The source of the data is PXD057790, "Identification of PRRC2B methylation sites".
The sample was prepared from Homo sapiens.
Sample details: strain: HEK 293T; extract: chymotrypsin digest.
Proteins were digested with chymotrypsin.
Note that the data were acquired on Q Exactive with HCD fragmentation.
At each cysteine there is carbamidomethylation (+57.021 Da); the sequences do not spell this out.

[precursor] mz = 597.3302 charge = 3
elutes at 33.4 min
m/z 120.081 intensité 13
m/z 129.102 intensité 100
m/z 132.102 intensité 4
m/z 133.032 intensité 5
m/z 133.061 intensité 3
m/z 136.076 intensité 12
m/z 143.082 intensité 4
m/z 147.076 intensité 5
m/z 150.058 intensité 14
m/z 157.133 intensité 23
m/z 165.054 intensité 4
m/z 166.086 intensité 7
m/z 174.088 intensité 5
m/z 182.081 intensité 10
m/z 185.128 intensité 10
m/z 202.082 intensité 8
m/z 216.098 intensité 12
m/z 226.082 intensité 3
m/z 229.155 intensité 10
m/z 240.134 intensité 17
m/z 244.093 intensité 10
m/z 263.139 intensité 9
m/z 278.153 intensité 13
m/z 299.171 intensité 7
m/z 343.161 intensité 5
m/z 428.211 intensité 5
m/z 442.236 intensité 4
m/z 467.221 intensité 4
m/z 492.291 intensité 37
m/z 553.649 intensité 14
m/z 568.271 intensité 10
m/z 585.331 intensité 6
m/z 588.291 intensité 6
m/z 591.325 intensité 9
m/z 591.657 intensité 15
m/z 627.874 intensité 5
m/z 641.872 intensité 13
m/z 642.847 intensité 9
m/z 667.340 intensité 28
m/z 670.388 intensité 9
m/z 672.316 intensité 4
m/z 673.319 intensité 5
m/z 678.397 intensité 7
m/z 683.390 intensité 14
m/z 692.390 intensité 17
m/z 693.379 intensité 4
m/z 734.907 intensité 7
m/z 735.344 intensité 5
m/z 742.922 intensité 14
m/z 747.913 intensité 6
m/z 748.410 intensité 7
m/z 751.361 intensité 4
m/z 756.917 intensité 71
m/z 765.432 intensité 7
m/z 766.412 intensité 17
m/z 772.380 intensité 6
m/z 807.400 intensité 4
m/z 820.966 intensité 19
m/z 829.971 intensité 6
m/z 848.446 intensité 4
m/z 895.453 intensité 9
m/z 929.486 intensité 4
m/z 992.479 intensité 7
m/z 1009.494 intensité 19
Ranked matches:
1) INTRRKVDWLTEKM (low)
2) LNTRRKVDWLTEKM (very low)
Mass alone cannot separate the I and L versions.
Ions assigned, taking the likeliest candidate:
150.058,y1
278.153,y2
492.291,b8^2+
585.331,b9^2+
591.325,precursor-18^3+
591.657,precursor-17^3+
641.872,b10^2+
683.390,b11-18^2+
692.390,b11^2+
747.913,b12-18^2+
748.410,b12-17^2+
756.917,b12^2+
807.400,y6
820.966,b13^2+